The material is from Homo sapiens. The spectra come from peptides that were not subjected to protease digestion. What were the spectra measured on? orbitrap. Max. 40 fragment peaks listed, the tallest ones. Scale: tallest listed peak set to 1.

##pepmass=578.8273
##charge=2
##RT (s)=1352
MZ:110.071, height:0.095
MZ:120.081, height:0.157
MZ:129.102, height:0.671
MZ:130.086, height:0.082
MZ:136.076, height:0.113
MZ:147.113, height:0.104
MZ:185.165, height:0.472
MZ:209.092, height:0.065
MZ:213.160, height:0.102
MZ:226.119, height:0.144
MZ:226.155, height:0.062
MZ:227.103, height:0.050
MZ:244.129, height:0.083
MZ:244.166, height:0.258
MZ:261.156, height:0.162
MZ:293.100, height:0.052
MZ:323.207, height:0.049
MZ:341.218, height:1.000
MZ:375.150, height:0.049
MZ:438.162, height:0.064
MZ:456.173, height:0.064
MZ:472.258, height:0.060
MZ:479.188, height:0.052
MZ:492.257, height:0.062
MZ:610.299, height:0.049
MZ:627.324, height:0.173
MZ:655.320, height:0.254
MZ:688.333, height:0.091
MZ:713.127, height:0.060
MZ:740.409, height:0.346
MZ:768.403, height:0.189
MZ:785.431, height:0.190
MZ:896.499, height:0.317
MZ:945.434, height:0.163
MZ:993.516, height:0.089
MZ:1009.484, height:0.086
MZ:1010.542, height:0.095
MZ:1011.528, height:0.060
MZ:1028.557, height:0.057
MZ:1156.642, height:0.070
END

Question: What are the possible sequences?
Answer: RTFSYIKNK (almost certain)

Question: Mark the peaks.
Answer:
120.081: imm. F
129.102: y1-H2O
130.086: y1-NH3
136.076: imm. Y
147.113: y1
244.129: y2-NH3
261.156: y2
492.257: b4
627.324: a5
655.320: b5
740.409: a6
768.403: b6
896.499: b7
993.516: b8-NH3
1010.542: b8
1156.642: precursor
Another precursor seems to contribute: IVEQDTMPPK (2+, m/z 579.30): b2 213.160, y2 244.166, y3 341.218, y4 472.258, y6 688.333, y8 945.434